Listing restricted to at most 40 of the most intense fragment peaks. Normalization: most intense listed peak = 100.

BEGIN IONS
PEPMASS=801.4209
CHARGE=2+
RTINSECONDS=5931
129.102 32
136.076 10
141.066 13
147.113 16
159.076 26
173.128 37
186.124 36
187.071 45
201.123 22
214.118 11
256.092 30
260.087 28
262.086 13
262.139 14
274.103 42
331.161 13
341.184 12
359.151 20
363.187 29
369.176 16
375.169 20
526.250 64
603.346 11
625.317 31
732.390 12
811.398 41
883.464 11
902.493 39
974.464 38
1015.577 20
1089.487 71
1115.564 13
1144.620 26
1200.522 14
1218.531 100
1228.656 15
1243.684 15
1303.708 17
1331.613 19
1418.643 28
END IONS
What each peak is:
- y1 +K, 147.113
- y6, 603.346
- y7 +E, 732.390
- y9 +GI, 902.493
- y10 +L, 1015.577
- y11 +E, 1144.620
- y12 +V, 1243.684
- b3 +SGD, 260.087
- y1-H2O, 129.102
First choice: SGDVVELGIEGLGTQK
Conf.: 99%
Also possible: none close
Mods: none; Elemental formula: C68H116N18O26; Calculated mass: 1600.8308 Da; Error: -2.2 ppm; Taxon: Rhizobium johnstonii; Observed mass: 1600.827 Da; Order not fixed by the main ion series: S1-D3, G8-I9, G11-Q15

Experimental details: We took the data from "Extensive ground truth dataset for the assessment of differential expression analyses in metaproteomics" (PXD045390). Digest: trypsin. These are HCD spectra acquired on Orbitrap Exploris 480.